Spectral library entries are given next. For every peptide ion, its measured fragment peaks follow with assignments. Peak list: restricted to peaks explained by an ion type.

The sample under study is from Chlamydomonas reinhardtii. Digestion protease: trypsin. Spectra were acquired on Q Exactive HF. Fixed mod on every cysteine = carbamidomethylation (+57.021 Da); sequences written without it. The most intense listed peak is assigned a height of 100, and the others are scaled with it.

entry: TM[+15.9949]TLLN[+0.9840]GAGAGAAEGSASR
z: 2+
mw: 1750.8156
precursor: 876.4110
MZ: [249.0906, 332.1269, 350.1382, 445.2116, 463.2216, 477.2451, 606.2837, 805.3703, 933.4400, 1004.4821, 1061.5022, 1159.5021, 1176.5262, 1289.6132]
height: [3, 3, 3, 4, 3, 3, 2, 7, 17, 9, 40, 10, 100, 38]
annotation: ["b2", "b3-H2O", "b3", "b4-H2O", "b4", "y5", "y6", "y9", "y11", "b11", "y13", "y14-NH3", "y14", "y15"]
ID confidence: near certain